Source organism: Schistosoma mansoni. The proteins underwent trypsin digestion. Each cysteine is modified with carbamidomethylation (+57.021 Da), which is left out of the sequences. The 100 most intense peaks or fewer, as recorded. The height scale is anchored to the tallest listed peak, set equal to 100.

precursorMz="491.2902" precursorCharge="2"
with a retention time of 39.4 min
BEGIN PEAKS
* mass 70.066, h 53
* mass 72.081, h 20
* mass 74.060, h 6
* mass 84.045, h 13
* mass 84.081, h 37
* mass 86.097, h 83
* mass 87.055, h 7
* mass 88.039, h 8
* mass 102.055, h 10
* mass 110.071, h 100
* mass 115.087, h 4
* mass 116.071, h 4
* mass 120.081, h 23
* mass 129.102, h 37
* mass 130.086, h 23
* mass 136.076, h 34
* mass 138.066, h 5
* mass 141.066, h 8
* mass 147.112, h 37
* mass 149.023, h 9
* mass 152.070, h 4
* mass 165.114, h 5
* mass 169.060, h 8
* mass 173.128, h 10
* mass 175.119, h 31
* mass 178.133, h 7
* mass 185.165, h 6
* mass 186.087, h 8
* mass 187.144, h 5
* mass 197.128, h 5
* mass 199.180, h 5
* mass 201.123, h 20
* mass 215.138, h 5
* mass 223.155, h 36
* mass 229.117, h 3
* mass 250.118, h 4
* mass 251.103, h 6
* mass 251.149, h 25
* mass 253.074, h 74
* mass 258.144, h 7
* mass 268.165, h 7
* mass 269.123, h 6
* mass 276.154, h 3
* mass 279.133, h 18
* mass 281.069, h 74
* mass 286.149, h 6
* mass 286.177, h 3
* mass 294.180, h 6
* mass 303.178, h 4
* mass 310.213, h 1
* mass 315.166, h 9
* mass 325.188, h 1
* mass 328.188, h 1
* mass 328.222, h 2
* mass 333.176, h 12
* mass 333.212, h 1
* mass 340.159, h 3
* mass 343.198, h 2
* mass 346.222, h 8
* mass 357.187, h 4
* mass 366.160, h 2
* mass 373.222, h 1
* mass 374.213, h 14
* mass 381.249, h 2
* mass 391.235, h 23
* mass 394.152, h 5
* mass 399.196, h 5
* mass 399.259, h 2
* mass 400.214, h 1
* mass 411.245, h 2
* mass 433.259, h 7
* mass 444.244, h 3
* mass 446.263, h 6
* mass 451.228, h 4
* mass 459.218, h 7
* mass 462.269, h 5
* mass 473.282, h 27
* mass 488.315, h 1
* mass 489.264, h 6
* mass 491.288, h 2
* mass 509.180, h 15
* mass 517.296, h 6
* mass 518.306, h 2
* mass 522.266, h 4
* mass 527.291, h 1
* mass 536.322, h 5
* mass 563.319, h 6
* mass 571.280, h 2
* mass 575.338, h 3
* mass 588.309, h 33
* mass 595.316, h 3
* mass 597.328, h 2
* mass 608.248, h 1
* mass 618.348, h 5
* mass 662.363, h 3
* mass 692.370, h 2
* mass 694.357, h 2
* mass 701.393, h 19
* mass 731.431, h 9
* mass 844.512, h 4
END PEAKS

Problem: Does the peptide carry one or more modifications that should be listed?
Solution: None.

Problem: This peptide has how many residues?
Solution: The peptide is 9 residues long.

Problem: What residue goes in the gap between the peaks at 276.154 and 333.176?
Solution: Gap 57.022: glycine (G), residue mass 57.021.

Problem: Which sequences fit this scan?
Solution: HLLTALGEK 99%

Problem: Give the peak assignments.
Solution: 74.060 [T immonium]; 84.045 [E-H2O immonium]; 84.081 [K-NH3 immonium]; 86.097 [L/I immonium]; 102.055 [E immonium]; 110.071 [H immonium]; 129.102 [y1-H2O]; 130.086 [y1-NH3]; 147.112 [y1]; 223.155 [a2]; 251.149 [b2]; 258.144 [y2-H2O]; 268.165 [internal LTA-H2O]; 276.154 [y2]; 286.177 [internal LTA]; 310.213 [internal LLT-H2O]; 315.166 [y3-H2O]; 328.222 [internal LLT]; 333.176 [y3]; 343.198 [internal TALG]; 346.222 [b3-H2O]; 399.259 [internal LLTA]; 446.263 [y4]; 491.288 [precursor 2+]; 517.296 [y5]; 518.306 [b5-H2O]; 536.322 [b5]; 618.348 [y6]; 731.431 [y7]; 844.512 [y8]